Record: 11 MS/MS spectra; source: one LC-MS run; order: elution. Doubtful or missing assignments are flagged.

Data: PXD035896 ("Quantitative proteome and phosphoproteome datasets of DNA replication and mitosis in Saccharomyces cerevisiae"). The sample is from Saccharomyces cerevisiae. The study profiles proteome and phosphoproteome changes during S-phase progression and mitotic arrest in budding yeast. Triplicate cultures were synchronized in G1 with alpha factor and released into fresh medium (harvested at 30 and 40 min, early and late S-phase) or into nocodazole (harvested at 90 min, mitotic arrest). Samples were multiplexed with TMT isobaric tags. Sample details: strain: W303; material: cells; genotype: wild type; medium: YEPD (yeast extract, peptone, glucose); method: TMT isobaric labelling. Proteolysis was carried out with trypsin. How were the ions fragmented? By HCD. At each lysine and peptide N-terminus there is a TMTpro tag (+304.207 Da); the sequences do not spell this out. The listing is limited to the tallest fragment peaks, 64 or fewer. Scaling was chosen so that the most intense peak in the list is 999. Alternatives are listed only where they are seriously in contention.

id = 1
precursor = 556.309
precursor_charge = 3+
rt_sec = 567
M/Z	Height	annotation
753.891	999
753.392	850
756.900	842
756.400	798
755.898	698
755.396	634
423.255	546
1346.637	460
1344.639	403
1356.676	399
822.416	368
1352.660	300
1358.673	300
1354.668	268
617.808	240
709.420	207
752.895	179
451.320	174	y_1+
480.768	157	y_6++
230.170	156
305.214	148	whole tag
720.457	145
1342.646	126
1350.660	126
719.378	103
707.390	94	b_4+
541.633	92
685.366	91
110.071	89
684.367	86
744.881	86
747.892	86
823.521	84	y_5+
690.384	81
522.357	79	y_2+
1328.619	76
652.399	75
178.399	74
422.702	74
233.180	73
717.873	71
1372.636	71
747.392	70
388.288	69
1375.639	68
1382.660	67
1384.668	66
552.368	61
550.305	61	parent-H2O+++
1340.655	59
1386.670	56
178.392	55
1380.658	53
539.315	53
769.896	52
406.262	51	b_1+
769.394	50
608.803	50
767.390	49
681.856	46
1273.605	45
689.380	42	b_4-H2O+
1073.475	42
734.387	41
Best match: TTAEDTSIAK and a sodium ion in place of a proton (+21.982 Da), position not fixed by the fragments
Reliability: 0.40
Runners-up: anything else [0.60]
Neutral mass: 1665.905 Da

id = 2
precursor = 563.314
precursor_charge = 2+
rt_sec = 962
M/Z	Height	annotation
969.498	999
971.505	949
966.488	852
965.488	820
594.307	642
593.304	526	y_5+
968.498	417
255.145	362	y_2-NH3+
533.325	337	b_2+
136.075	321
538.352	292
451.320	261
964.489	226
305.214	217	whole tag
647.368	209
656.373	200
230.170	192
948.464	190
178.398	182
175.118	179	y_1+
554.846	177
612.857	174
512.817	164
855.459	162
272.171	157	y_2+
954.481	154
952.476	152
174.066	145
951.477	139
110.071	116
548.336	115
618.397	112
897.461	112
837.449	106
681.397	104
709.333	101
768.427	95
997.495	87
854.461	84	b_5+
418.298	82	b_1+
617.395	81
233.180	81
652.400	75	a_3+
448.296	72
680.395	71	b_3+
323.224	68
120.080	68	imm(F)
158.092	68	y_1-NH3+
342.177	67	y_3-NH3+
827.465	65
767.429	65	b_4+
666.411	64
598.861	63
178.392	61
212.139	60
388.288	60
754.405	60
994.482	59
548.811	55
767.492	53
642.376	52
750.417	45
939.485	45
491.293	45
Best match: LDFSSPR
Reliability: 0.99
Theoretical neutral mass: 1124.6151 Da
Neutral mass: 1124.613 Da

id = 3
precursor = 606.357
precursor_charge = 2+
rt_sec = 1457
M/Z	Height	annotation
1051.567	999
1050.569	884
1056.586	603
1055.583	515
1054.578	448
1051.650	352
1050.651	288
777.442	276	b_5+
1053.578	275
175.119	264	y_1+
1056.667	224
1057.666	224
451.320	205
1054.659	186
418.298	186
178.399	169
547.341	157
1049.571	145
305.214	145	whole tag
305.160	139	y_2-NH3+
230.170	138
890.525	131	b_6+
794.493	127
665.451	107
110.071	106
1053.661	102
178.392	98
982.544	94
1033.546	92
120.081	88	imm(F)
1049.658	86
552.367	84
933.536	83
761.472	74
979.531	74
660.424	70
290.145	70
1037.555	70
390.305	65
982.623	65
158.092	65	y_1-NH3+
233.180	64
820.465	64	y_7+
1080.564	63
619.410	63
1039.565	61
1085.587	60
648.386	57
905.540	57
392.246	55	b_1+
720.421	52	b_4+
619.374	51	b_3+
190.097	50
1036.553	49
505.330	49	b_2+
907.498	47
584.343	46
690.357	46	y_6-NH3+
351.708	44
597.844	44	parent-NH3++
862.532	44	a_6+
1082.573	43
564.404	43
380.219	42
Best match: SLNTGIFR
Reliability: 0.90
Theoretical neutral mass: 1210.6995 Da
Neutral mass: 1210.699 Da

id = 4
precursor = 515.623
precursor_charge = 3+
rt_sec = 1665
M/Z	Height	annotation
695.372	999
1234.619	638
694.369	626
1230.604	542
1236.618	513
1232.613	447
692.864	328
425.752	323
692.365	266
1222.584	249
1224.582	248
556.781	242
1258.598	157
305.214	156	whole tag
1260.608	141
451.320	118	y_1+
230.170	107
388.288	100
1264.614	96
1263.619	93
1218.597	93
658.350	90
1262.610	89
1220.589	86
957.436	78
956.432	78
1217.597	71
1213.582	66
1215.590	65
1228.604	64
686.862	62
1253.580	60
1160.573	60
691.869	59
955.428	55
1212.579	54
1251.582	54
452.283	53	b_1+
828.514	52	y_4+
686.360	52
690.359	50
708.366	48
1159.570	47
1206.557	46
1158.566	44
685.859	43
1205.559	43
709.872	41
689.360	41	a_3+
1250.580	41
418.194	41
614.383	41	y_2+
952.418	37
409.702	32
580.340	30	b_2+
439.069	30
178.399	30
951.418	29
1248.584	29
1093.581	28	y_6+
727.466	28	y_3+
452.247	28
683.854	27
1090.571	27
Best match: FQDTLYK with a sodium ion in place of a proton (+21.982 Da); the site is not settled
Reliability: 0.40
Runners-up: anything else [0.60]
Neutral mass: 1543.847 Da

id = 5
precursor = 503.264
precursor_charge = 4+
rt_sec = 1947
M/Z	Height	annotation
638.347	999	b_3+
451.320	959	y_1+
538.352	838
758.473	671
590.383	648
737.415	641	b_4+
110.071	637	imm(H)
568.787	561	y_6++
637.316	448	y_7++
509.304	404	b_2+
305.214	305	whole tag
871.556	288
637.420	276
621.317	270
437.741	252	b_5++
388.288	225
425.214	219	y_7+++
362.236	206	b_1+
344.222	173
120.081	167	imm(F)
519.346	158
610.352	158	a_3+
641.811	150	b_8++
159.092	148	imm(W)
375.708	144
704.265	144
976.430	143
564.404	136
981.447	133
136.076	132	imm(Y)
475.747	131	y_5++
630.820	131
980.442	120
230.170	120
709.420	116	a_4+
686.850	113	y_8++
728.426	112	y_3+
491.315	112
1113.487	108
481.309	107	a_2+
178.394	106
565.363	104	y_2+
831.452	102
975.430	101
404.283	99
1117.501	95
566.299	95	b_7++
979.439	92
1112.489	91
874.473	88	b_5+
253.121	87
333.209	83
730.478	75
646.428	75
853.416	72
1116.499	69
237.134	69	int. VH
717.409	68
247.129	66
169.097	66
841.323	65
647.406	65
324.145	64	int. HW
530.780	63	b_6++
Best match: GFEVHWAEYNK plus a sodium ion in place of a proton (+21.982 Da), site not determined
Reliability: 0.90
Neutral mass: 2009.027 Da

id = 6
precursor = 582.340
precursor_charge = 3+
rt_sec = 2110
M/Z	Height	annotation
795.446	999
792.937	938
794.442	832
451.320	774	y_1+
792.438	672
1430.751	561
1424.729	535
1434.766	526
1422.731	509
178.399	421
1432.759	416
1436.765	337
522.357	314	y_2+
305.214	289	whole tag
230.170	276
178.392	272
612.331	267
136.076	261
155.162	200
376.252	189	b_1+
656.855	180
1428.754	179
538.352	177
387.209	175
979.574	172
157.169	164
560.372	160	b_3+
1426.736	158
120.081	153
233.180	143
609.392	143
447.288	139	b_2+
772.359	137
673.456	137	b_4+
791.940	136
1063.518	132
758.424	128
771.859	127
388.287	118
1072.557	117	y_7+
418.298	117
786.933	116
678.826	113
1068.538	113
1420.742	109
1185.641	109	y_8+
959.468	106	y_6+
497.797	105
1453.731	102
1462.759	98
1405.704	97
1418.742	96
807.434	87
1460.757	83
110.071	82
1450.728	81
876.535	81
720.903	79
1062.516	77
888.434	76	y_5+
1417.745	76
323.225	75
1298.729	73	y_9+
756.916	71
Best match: AALILADNDAK and a sodium ion in place of a proton (+21.982 Da), position not fixed by the fragments
Reliability: 0.40
Runners-up: anything else [0.60]
Neutral mass: 1743.998 Da

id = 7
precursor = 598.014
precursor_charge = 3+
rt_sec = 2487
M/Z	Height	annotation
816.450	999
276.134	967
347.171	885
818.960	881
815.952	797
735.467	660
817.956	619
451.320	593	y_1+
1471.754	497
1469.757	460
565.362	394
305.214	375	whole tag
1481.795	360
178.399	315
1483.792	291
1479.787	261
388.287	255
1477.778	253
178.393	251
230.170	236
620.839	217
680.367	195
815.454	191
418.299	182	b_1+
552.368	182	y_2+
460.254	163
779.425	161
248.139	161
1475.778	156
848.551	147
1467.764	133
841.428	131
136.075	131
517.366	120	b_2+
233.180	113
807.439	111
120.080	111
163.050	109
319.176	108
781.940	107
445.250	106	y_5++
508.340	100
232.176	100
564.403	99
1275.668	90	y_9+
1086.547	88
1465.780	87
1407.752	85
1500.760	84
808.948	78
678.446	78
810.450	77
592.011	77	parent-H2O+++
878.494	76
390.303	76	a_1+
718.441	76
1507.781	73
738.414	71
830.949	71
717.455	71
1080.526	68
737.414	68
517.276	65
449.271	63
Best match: IVSGLELSDTK plus a sodium ion in place of a proton (+21.982 Da), site not determined
Reliability: 0.25
Runners-up: anything else [0.75]
Neutral mass: 1791.020 Da

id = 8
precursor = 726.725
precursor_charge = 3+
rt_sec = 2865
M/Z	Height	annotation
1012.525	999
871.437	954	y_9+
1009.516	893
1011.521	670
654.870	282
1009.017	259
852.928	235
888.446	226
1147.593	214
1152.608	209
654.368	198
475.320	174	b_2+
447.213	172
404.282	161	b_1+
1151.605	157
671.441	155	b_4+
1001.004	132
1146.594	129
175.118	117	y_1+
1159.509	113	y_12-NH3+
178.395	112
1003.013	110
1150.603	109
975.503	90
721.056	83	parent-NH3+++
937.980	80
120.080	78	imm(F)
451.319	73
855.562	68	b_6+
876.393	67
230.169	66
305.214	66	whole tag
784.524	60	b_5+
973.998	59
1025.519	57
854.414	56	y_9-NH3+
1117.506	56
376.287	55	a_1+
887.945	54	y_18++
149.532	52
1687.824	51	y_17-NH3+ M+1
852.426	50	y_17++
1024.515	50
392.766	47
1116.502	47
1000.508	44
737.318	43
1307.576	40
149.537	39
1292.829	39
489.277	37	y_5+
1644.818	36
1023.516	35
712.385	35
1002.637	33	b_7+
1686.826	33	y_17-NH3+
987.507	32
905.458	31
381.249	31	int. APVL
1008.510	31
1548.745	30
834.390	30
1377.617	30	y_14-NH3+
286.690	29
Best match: VAPVLAFPADGPNNTVGGR and a sodium ion in place of a proton (+21.982 Da), position not fixed by the fragments
Reliability: 0.90
Neutral mass: 2177.153 Da

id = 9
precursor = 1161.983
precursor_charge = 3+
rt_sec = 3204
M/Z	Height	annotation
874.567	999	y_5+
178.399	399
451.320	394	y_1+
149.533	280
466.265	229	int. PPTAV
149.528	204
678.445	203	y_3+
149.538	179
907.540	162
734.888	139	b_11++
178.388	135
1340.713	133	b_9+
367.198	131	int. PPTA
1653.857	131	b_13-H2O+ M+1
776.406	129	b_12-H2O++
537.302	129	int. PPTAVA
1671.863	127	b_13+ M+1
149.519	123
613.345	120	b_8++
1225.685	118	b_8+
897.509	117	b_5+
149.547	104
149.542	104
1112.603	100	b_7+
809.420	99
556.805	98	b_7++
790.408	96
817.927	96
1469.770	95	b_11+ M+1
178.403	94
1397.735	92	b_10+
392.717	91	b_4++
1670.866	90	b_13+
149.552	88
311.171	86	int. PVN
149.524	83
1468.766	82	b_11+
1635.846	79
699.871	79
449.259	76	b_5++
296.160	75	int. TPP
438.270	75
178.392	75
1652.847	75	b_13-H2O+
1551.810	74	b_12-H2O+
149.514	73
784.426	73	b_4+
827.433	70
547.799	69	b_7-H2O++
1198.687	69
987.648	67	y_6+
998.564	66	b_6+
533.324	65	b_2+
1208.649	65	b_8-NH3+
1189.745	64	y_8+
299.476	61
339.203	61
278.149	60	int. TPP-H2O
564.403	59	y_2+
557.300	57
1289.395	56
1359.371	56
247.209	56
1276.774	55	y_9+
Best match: VEHNITNIDGATTPPTAVASTTIPVNIK at M+1
Reliability: 0.99
Theoretical neutral mass: 3481.9277 Da
Neutral mass: 3482.927 Da (M+1 peak)

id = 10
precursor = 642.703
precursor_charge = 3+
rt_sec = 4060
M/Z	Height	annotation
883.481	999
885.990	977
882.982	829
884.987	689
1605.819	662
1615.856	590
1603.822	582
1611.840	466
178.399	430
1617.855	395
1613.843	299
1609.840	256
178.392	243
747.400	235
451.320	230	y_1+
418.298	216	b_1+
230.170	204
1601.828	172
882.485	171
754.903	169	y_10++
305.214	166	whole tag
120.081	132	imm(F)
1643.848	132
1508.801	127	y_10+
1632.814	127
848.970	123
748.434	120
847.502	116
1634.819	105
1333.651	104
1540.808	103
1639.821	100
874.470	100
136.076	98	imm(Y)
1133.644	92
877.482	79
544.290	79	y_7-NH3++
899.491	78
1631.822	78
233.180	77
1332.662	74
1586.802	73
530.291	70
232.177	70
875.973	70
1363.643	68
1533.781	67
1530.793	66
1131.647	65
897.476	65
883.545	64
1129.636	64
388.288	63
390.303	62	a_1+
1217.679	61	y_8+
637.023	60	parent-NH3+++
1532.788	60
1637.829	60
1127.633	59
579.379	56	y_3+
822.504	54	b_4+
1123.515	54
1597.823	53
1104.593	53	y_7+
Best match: LYQLNEFLGAK and a sodium ion in place of a proton (+21.982 Da), position not fixed by the fragments
Reliability: 0.30
Runners-up: anything else [0.70]
Neutral mass: 1925.087 Da

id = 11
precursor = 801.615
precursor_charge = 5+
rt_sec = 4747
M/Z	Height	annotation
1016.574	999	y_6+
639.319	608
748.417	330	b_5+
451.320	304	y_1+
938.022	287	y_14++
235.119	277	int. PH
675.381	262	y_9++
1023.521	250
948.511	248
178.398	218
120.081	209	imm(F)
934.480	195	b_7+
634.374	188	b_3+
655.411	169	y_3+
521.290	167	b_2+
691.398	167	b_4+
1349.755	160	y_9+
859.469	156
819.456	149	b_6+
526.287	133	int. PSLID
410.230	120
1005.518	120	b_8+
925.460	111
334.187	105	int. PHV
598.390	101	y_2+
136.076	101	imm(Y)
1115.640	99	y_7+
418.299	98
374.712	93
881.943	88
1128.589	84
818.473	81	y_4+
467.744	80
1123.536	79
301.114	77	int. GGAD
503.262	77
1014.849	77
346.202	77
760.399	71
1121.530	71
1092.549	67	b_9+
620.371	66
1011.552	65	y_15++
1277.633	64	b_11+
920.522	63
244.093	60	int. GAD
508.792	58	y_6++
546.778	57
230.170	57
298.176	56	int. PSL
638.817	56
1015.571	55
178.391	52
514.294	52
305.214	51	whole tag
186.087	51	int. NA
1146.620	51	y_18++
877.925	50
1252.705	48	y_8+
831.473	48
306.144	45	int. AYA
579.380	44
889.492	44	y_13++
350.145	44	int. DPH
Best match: TDLGGADASNAYAAEVGNFPSLIDPHVPTYGFK at M+1
Reliability: 0.99
Theoretical neutral mass: 4002.0296 Da
Neutral mass: 4003.039 Da (M+1 peak)